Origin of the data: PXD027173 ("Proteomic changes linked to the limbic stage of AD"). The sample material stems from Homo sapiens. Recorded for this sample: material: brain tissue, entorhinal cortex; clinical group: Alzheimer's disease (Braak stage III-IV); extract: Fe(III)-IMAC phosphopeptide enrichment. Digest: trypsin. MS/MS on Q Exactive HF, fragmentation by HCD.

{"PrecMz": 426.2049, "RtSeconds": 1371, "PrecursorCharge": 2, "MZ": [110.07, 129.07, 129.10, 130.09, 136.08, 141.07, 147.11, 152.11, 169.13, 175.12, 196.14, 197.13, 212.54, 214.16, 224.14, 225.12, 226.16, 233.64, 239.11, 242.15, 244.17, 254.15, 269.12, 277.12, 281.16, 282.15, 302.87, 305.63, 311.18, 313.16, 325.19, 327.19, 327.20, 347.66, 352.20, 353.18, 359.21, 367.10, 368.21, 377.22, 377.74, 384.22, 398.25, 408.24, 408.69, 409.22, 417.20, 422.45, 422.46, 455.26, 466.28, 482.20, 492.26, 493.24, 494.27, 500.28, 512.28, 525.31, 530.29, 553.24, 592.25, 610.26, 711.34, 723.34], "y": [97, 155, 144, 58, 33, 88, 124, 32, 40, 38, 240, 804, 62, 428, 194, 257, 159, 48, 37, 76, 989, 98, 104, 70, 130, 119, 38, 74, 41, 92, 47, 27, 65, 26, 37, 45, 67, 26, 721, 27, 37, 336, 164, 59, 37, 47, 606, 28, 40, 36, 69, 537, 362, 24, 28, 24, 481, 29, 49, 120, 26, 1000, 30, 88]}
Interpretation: QLGAGT(ph)PK 99%
Mods: phosphorylation on T6 | Explained intensity: 63% | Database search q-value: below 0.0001 | Protein match: SEC14-like protein 2 (SEC14L2, O76054) | Organism: Homo sapiens | Precursor neutral mass: 850.395 Da | Residues the ladder does not order: G5-T6
Peak annotations: y1 at 147.11 | y2 at 244.17 | y4 at 482.20 | y5 at 553.24 | y5^2 at 277.12 | y6 at 610.26 | y6^2 at 305.63 | y7 at 723.34 | b2 at 242.15 | y1-18 at 129.10 | y1-17 at 130.09 | y2-18 at 226.16 | y3-98 at 327.20 | y4-98 at 384.22 | y5-98 at 455.26 | y6-98 at 512.28 | y6-18 at 592.25 | b2-18 at 224.14 | b2-17 at 225.12 | b3-18 at 281.16 | b3-17 at 282.15 | b4-18 at 352.20 | b4-17 at 353.18 | b5-18 at 409.22 | a2 at 214.16 | prec-98^2 at 377.22 | prec-18^2 at 417.20 | internal GA at 129.07 | internal GAGT(ph) at 367.10